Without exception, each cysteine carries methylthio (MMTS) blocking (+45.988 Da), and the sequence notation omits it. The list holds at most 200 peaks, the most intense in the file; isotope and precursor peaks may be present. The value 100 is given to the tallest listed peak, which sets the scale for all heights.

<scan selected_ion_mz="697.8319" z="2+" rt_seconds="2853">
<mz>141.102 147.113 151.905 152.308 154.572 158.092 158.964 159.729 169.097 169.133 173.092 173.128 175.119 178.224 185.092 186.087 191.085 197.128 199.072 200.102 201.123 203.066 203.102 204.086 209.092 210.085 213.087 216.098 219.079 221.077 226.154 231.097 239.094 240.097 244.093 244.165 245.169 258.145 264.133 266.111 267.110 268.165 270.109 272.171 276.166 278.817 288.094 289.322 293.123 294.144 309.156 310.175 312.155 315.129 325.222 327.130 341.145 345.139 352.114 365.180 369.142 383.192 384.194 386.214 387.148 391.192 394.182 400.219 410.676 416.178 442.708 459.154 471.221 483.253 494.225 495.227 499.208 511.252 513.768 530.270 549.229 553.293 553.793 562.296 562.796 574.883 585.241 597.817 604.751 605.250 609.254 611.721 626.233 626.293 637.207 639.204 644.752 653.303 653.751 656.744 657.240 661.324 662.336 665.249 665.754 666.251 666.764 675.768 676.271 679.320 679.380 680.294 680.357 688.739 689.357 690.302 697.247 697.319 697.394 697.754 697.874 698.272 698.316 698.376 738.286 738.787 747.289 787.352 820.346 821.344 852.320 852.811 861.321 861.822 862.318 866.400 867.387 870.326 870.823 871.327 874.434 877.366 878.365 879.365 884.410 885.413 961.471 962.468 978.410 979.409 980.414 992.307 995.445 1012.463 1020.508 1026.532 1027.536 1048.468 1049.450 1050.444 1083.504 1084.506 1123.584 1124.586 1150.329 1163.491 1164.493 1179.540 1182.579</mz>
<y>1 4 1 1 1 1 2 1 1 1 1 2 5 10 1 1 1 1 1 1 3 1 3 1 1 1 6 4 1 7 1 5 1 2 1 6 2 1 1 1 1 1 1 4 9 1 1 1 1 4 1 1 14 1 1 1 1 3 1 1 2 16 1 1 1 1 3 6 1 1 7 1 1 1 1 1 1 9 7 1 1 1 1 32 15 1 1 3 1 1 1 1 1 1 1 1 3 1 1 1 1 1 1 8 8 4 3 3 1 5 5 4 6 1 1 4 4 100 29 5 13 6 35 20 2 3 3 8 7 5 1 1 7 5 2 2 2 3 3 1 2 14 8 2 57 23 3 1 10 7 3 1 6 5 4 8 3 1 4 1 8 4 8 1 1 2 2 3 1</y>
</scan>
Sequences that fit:
- DPVAQPPPSDDTR: very high
Monoisotopic mass: 1393.6474 Da
Precursor mass error: +1.3 ppm
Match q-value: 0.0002
Source protein: U4/U6.U5 tri-snRNP-associated protein 1 (Sart1, Q9Z315)
Taxon: Mus musculus
Peaks accounted for:
158.092,y(1)-NH3
175.119,y(1)
185.092,a(2)
213.087,b(2)
268.165,PVA internal
276.166,y(2)
294.144,b(3)-H2O
312.155,b(3)
365.180,b(4)-H2O
383.192,b(4)
384.194,b(4) iso1
391.192,y(3)
394.182,y(7)^2
442.708,y(8)^2
483.253,a(5)
494.225,b(5)-NH3
511.252,b(5)
609.254,PPPSDD internal
690.302,y(6)
787.352,y(7)
866.400,y(8)-H2O
867.387,y(8)-NH3
884.410,y(8)
885.413,y(8) iso1
995.445,y(9)-NH3
1012.463,y(9)
1083.504,y(10)
1084.506,y(10) iso1
1182.579,y(11)
Looks chimeric with: TENATGPSSCPQR (2+), giving b(2) 231.097, b(3) 345.139, b(4) 416.178, y(4) 549.229, y(7) 820.346, y(8) 877.366, y(9) 978.410, y(10) 1049.450, y(11) 1163.491

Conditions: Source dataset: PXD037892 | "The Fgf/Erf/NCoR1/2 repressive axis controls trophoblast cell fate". The sample analysed here came from Mus musculus. Sample conditions: strain: TSGFP trophoblast stem cell line; material: trophoblast stem cells; genotype: Tbl1x-3xFlag overexpression; treatment: PD0325901; dose: 3 µM; extract: anti-FLAG co-immunoprecipitation of nuclear extract, on-bead digest; method: Orbitrap Fusion Lumos. Enzyme: trypsin. Method used for fragmentation: HCD.